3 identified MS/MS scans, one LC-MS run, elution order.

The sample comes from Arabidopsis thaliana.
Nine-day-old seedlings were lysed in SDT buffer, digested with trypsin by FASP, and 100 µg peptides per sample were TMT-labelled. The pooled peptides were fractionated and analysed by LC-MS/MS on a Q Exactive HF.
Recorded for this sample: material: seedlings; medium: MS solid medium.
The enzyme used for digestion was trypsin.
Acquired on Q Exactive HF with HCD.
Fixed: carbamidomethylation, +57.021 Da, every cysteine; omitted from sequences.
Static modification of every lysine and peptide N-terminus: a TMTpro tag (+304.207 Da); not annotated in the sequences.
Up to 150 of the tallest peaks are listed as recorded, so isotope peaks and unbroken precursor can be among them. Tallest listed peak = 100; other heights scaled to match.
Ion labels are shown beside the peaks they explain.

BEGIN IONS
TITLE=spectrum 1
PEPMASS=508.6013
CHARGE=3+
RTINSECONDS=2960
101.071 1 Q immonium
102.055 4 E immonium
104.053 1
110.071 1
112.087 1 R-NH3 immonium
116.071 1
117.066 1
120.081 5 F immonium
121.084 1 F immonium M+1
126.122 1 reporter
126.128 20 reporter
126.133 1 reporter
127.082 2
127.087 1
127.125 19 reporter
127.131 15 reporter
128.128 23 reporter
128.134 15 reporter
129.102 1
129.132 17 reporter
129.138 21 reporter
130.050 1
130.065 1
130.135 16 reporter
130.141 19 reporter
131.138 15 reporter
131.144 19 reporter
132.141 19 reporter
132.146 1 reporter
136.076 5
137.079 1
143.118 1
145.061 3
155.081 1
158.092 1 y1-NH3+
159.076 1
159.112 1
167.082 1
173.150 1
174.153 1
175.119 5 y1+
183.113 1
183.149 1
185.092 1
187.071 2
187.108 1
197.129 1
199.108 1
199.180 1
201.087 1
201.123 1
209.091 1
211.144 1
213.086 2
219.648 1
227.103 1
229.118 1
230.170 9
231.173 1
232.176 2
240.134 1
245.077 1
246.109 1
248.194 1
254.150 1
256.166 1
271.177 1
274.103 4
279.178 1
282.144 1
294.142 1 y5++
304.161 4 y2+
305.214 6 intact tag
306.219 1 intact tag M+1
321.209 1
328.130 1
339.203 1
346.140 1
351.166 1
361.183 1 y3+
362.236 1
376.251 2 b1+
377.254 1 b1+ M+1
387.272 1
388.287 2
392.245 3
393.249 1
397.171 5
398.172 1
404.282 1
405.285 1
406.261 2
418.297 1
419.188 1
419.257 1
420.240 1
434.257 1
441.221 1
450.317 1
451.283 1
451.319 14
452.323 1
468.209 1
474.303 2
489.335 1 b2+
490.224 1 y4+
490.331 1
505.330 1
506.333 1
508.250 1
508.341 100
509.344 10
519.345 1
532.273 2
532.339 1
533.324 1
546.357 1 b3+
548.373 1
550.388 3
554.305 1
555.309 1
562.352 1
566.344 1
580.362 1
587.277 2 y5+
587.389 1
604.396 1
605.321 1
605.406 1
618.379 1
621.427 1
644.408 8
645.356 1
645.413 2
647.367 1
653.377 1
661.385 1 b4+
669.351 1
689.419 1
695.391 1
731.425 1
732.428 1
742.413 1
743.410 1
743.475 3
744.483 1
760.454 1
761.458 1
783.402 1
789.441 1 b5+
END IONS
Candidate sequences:
* ALGDQFPEGER with an M+1 precursor - 99%
Backbone bonds with an ion: 10 of 10

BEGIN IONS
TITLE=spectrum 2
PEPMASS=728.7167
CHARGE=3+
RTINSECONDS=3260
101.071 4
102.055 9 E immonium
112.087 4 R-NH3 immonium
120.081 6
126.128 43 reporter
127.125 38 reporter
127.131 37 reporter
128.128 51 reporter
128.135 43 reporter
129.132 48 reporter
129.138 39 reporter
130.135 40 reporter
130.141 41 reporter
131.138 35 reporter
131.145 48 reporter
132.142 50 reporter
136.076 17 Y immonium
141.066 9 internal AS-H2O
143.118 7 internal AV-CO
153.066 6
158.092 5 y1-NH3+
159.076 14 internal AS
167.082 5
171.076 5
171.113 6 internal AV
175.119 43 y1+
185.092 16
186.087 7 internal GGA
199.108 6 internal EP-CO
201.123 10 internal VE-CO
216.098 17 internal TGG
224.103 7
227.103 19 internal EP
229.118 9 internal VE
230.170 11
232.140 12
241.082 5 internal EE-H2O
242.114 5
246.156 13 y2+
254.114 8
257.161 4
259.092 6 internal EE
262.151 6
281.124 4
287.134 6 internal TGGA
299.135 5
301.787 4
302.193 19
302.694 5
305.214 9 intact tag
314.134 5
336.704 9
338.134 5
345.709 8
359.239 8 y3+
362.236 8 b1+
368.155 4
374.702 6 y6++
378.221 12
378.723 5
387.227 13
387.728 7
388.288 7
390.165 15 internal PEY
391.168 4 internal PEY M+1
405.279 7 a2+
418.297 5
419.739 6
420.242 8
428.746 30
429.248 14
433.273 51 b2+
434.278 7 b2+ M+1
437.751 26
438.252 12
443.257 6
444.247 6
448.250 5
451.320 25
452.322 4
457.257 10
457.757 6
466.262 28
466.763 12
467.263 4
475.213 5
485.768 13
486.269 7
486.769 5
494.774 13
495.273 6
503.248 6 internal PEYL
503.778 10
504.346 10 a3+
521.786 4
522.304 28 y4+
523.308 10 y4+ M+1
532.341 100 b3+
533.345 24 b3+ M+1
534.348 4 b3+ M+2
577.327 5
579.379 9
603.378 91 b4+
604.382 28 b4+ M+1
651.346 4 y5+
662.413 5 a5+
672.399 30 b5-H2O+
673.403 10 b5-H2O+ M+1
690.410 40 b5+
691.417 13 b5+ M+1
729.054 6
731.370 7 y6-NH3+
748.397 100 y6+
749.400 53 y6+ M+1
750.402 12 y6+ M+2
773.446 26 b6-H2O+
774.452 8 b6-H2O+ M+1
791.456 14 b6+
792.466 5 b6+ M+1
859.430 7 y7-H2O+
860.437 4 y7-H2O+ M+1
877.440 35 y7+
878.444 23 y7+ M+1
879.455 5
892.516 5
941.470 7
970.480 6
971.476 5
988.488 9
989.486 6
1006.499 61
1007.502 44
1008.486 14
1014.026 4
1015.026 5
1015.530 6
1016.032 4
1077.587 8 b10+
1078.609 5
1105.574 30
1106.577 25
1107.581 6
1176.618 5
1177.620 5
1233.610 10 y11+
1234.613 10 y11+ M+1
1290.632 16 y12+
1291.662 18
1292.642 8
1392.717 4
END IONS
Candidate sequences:
* GAVASTTGGAVEEPEYLAR with an M+2 precursor - 99%
Backbone bonds with an ion: 16 of 18

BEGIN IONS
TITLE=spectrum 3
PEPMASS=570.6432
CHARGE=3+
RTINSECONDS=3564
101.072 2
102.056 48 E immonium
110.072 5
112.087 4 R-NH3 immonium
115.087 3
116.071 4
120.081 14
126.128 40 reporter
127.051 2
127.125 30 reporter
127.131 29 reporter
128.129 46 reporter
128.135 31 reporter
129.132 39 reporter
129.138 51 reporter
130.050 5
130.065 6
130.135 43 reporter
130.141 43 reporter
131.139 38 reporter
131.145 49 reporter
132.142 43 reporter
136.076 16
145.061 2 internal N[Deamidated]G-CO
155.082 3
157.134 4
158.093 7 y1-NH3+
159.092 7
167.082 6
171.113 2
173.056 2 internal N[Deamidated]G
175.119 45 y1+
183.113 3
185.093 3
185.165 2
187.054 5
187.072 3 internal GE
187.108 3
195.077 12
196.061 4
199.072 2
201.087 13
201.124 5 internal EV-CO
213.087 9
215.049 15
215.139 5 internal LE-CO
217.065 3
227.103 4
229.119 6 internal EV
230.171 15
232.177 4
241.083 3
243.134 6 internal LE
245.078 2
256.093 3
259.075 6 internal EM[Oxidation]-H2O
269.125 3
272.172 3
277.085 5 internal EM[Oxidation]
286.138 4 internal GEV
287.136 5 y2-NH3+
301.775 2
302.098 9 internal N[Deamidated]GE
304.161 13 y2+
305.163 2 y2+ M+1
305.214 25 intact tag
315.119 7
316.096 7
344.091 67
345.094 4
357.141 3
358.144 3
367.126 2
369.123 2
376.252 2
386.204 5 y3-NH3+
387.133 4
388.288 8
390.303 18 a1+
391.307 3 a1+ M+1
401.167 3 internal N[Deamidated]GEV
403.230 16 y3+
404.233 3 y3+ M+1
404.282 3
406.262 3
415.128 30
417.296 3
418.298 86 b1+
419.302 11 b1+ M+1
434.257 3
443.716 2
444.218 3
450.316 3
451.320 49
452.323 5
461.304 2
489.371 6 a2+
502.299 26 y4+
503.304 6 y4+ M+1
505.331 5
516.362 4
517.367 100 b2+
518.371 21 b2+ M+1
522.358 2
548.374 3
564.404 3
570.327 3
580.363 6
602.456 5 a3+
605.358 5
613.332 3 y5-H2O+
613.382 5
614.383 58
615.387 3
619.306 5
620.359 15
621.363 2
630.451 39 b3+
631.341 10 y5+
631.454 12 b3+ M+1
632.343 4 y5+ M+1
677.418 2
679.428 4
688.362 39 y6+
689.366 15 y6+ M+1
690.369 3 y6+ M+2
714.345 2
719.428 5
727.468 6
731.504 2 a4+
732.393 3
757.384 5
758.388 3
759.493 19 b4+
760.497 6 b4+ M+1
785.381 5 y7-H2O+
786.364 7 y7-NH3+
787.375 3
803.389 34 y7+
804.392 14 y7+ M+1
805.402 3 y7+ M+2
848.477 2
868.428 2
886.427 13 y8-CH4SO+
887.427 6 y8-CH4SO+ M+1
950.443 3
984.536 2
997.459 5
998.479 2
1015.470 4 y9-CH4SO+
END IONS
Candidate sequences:
* LVLEM[Oxidation]N[Deamidated]GEVVER with an M+1 precursor - 90%
Backbone bonds with an ion: 11 of 11